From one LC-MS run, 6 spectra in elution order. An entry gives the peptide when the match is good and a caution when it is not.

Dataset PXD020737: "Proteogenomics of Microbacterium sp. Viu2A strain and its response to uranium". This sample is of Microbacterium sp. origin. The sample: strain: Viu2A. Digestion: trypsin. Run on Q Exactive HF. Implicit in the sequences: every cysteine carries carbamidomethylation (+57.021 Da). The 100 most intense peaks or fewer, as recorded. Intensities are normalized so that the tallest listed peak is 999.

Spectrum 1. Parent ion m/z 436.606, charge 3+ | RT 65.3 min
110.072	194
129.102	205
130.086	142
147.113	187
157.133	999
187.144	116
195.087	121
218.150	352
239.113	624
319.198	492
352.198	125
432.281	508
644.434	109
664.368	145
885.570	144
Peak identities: [(110.072, "imm(H)"), (129.102, "y(1)-18"), (130.086, "y(1)-17"), (147.113, "y(1)"), (157.133, "a(2)"), (218.150, "y(2)"), (239.113, "TH internal"), (319.198, "y(3)"), (352.198, "LTH internal"), (432.281, "y(4)"), (644.434, "y(6)"), (885.570, "y(8)")]
Peptide call: ALTHLQLVITAK
ID confidence: almost certain
Lower-ranked matches: -
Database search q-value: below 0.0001
From protein: ATP-dependent DNA ligase (NMQ05_15125, A0ACD4B400)
Residues the ladder does not order: A1-H4, L5-Q6, L7-V8

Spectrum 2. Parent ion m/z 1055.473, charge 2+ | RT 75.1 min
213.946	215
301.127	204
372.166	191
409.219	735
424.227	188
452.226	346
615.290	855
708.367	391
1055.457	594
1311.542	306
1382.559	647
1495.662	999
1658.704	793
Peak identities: [(372.166, "AHY internal"), (409.219, "y(3)"), (424.227, "a(5)"), (452.226, "b(5)"), (615.290, "b(6)"), (708.367, "y(6)"), (1311.542, "y(11)"), (1382.559, "y(12)"), (1495.662, "y(13)"), (1658.704, "y(14)")]
Peptide call: SGVAHYLAEDEDDAIDYAR
ID confidence: highly likely
Lower-ranked matches: -
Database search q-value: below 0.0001
Residues the ladder does not order: S1-H5, E9-D13, A14-D16, Y17-R19

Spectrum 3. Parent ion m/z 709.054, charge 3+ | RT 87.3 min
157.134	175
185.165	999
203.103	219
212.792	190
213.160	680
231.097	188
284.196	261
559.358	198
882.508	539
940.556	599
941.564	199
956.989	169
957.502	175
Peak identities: [(185.165, "a(2)"), (213.160, "b(2)"), (284.196, "b(3)"), (559.358, "y(5)"), (940.556, "y(9)"), (941.564, "y(9)+i"), (956.989, "y(17)^2")]
Peptide call: LVAICEEVRDPGNLGTIIR
ID confidence: about even
Lower-ranked matches: -

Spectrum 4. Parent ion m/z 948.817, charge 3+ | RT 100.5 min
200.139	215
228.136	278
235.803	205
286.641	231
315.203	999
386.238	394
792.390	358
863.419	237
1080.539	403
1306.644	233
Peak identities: [(200.139, "a(2)"), (228.136, "b(2)"), (315.203, "y(3)"), (386.238, "y(4)"), (792.390, "y(8)"), (863.419, "y(9)"), (1080.539, "b(10)-17")]
Peptide call: QVIGDADRLEVTELDLDVAGDAYAPAK
ID confidence: about even
Lower-ranked matches: -

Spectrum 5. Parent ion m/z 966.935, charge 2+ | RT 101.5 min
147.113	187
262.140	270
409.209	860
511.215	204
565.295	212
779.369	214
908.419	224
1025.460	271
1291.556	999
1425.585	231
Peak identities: [(147.113, "y(1)"), (262.140, "y(2)"), (409.209, "y(3)"), (511.215, "b(5)-18"), (565.295, "y(5)"), (779.369, "b(7)"), (908.419, "b(8)"), (1025.460, "y(9)"), (1291.556, "y(11)"), (1425.585, "b(13)")]
Peptide call: EGNDLIHEMEEAGVFDK
ID confidence: almost certain
Lower-ranked matches: -
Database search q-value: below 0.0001
From protein: F0F1 ATP synthase subunit beta (atpD, A0ACD4B2A3)
Residues the ladder does not order: E1-I6, M9-A12

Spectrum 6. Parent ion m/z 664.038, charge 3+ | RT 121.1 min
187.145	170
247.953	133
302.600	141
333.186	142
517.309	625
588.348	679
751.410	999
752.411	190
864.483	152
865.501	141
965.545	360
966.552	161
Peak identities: [(333.186, "y(3)"), (517.309, "y(5)"), (588.348, "y(6)"), (751.410, "y(7)"), (752.411, "y(7)+i"), (864.483, "y(8)"), (965.545, "y(9)"), (966.552, "y(9)+i")]
Peptide call: ESKPGVSNLLTIYAALTGR
ID confidence: highly likely
Lower-ranked matches: -
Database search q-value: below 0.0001
From protein: Tryptophan--tRNA ligase (trpS, A0A4Y4B7V2)
Residues the ladder does not order: E1-L10, A15-L16, T17-R19